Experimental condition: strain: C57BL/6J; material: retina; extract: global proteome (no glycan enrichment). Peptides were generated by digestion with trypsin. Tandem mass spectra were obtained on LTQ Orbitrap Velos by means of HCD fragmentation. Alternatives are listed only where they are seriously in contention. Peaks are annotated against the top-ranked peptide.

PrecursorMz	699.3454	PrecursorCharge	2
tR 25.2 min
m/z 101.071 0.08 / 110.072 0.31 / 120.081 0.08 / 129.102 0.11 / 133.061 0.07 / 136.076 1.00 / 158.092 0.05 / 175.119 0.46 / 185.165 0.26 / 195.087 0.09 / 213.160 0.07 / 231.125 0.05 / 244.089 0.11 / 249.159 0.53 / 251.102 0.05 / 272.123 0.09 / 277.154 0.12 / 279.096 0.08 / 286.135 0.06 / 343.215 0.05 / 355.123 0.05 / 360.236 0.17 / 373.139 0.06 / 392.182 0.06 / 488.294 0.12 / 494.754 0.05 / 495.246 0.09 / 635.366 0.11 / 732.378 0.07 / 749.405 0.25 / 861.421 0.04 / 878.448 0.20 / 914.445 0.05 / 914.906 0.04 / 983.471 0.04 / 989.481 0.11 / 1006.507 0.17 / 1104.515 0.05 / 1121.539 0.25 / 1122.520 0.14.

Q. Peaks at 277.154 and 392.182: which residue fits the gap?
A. Difference 115.028, in line with aspartate (D) (residue mass 115.027).

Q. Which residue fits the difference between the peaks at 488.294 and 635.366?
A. Observed 147.072, residue mass 147.068, matched to phenylalanine (F).

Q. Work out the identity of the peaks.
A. y1 (175.119) | y3 (360.236) | y4 (488.294) | y5 (635.366) | y6 (749.405) | y7 (878.448) | y8 (1006.507) | y9 (1121.539) | b2 (277.154) | b3 (392.182) | y1-NH3 (158.092) | y6-NH3 (732.378) | y7-NH3 (861.421) | y8-NH3 (989.481) | y8-H2O++ (494.754) | y8-NH3++ (495.246) | y9-NH3 (1104.515) | a2 (249.159) | internal YD-CO (251.102) | internal YD (279.096) | Q immonium (101.071) | F immonium (120.081) | Y immonium (136.076)

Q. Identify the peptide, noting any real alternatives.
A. IYDQENFQGKR, firm

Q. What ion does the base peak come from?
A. That's Y immonium at m/z 136.076, in other words the immonium ion of tyrosine.

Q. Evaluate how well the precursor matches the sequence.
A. Calculated m/z: 699.3440; error: +1.9 ppm.

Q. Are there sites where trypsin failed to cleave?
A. Cleavage was missed after K10, for a total of 1.